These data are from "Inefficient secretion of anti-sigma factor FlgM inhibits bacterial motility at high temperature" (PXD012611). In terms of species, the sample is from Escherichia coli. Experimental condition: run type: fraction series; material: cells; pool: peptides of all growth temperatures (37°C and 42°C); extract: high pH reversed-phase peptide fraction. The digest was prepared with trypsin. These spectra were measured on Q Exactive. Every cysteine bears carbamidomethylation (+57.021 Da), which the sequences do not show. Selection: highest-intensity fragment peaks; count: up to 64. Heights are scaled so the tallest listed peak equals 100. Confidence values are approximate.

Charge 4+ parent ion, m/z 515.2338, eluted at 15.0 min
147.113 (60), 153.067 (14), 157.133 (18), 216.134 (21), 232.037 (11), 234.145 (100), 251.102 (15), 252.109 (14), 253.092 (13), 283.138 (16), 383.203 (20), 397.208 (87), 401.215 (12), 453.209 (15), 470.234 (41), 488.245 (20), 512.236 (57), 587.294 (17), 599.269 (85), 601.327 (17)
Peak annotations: y1 +K 147.11; y2 +S 234.15; y3 +Y 397.21; y4 +D 512.24; y5 +S 599.27; b4 401.22; b5 +S 488.25; b6 +L 601.33; y2-H2O 216.13; b3-NH3 283.14; b4-H2O 383.20; b5-H2O 470.23; internal-YS 251.10; internal-HN 252.11; internal-DH 253.09
Rank 1: KGNTSLYDHNNNTSDYSK [0.90]
Mods: none
Protein match: Protease 7 (ompT, P09169)
Location: 280-297
Species: Escherichia coli
Observed mass: 2056.906 Da
Stretches of unproven order: K1-T4, Y7-T13